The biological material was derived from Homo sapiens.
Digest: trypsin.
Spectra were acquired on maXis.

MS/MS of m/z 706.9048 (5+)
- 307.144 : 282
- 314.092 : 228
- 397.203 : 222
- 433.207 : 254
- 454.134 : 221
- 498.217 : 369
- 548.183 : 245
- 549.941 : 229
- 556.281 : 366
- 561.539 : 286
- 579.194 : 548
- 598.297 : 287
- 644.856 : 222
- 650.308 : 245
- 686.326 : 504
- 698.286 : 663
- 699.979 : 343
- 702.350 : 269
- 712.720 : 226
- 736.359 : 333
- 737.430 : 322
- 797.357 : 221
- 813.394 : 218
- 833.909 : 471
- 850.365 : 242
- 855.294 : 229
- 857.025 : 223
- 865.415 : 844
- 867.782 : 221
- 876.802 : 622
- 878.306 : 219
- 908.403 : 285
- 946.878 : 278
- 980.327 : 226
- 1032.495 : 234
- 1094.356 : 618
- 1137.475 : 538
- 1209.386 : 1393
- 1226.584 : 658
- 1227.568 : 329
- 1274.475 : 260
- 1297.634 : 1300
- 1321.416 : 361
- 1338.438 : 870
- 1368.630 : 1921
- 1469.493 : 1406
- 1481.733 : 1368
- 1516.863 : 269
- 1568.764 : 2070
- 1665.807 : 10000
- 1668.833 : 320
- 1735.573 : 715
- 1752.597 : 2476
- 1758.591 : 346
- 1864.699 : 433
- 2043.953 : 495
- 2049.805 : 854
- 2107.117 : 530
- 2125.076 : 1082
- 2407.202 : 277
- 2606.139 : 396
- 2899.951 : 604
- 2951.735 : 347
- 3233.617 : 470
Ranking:
* SHC(+57.02)IAEVENDEM(+15.99)PADLPSLAADFVESKDVC(+57.02)K with a calcium ion in place of two protons (+37.947 Da) (unlocalised)	very low, 30%
* SHC(+57.02)IAEVENDEMP(+15.99)ADLPSLAADFVESKDVC(+57.02)K and a calcium ion in place of two protons (+37.947 Da), position not fixed by the fragments	very low, 10%
Positional isomers that this scan does not fully resolve.
Precursor neutral mass: 3529.488 Da
Matched peaks (top candidate):
y2	307.144
y7++	433.207
b4	498.217
y9++	556.281
b6	698.286
y6	736.359
b7	797.357
y7	865.415
b15++	876.802
b8-H2O	908.403
b10-H2O	1137.475
y10	1226.584
y11	1297.634
y12	1368.630
y13	1481.733
y14	1568.764
y15	1665.807
b15-NH3	1735.573
b15	1752.597
b18	2049.805